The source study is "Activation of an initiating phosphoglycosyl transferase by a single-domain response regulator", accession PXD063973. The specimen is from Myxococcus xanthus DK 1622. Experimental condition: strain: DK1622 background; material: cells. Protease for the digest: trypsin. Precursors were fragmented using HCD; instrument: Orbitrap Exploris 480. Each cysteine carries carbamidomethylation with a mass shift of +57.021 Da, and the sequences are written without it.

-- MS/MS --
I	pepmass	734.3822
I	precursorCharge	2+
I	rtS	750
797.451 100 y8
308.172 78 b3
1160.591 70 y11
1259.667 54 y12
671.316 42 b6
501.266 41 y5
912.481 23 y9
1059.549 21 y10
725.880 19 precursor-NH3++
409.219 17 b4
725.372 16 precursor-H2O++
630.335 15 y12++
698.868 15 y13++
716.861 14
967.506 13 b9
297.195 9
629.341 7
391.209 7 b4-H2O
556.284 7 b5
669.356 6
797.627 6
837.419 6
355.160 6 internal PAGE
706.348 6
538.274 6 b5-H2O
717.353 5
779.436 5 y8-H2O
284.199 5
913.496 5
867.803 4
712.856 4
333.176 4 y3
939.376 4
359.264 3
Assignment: AHVTFDPAKPAGEK, 0.99
PTMs: none | Chemical formula: C66H102N18O20 | Theoretical neutral mass: 1466.7518 Da | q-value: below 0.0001 | From protein: 5'-nucleotidase family protein (MXAN_2470, Q1D9I3) | Neutral mass: 1466.750 Da